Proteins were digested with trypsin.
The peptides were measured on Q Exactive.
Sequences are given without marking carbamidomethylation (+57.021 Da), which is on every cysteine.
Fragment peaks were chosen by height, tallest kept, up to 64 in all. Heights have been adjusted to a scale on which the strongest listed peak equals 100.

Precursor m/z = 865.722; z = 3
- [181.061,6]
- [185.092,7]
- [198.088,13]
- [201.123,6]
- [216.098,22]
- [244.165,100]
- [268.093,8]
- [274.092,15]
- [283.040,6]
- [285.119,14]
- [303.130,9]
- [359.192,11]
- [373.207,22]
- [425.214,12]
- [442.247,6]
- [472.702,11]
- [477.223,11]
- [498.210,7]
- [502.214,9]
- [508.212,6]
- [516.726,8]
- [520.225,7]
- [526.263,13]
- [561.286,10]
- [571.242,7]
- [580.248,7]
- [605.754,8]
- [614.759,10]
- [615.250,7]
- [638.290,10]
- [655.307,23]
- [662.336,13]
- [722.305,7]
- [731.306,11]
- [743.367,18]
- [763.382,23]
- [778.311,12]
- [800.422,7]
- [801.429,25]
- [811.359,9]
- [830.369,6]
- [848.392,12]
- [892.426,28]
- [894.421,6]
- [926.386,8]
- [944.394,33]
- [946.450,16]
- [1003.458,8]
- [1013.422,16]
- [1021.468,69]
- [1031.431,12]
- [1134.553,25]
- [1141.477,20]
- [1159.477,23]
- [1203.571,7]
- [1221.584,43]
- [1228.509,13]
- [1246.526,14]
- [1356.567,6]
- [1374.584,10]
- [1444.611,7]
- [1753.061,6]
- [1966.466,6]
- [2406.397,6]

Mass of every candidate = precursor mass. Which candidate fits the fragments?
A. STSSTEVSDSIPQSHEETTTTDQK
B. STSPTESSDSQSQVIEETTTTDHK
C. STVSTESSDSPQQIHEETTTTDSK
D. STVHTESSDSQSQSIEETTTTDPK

D, STVHTESSDSQSQSIEETTTTDPK.

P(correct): 0.99
Peak assignments: internal-SQ-H2O at 198.09, internal-TV at 201.12, internal-SQ at 216.10, y2 at 244.17, internal-SQS-H2O at 285.12, internal-SQS at 303.13, y3 at 359.19, b4 at 425.21, b9^2 at 472.70, b5 at 526.26, y5 at 561.29, b11-H2O^2 at 571.24, b11^2 at 580.25, b12-H2O^2 at 614.76, b12-NH3^2 at 615.25, b6 at 655.31, y6 at 662.34, b14-H2O^2 at 722.31, b14^2 at 731.31, y7 at 763.38, b8-H2O at 811.36, y8 at 892.43, b9-H2O at 926.39, b9 at 944.39, y9-H2O at 1003.46, b10-H2O at 1013.42, y9 at 1021.47, b10 at 1031.43, y10 at 1134.55, b11-H2O at 1141.48, b11 at 1159.48, y11-H2O at 1203.57, y11 at 1221.58, b12-H2O at 1228.51, b12 at 1246.53, b13-H2O at 1356.57, b13 at 1374.58